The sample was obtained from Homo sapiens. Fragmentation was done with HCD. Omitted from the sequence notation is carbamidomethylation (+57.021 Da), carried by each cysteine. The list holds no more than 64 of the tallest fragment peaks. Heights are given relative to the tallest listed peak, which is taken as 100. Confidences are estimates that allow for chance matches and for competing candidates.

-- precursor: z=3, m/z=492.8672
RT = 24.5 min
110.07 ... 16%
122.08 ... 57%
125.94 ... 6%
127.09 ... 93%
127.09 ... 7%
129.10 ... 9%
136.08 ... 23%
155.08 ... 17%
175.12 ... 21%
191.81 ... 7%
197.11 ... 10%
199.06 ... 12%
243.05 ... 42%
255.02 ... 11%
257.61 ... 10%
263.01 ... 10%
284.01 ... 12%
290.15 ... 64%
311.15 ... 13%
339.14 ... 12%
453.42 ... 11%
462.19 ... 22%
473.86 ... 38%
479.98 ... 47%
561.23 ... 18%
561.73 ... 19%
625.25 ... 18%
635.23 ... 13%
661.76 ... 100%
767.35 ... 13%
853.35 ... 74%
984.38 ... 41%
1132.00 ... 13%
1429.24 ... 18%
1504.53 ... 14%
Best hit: GPGGSHMGGNYGDDR, almost certain
Elemental formula: C58H85N21O23S | Mass error: -3.4 ppm | Bond coverage: 9 of 14 | Protein: RNA-binding protein FUS (FUS, P35637) | Neutral mass: 1475.580 Da | Stretches of unproven order: G3-S5, G8-N10, G12-D13
Marked peaks:
110.07 ... 16% Imm-H
122.08 ... 57% unknown
125.94 ... 6% unknown
127.09 ... 93% a2
127.09 ... 7% unknown
129.10 ... 9% unknown
136.08 ... 23% Imm-Y
155.08 ... 17% b2
175.12 ... 21% y1
191.81 ... 7% unknown
197.11 ... 10% unknown
199.06 ... 12% unknown
243.05 ... 42% unknown
255.02 ... 11% unknown
257.61 ... 10% unknown
263.01 ... 10% unknown
284.01 ... 12% unknown
290.15 ... 64% y2
311.15 ... 13% unknown
339.14 ... 12% int GGSH
453.42 ... 11% unknown
462.19 ... 22% y4
473.86 ... 38% y14+++
479.98 ... 47% unknown
561.23 ... 18% y10++
561.73 ... 19% unknown
625.25 ... 18% y5
635.23 ... 13% unknown
661.76 ... 100% y13++
767.35 ... 13% unknown
853.35 ... 74% y8
984.38 ... 41% y9
1132.00 ... 13% unknown
1429.24 ... 18% unknown
1504.53 ... 14% unknown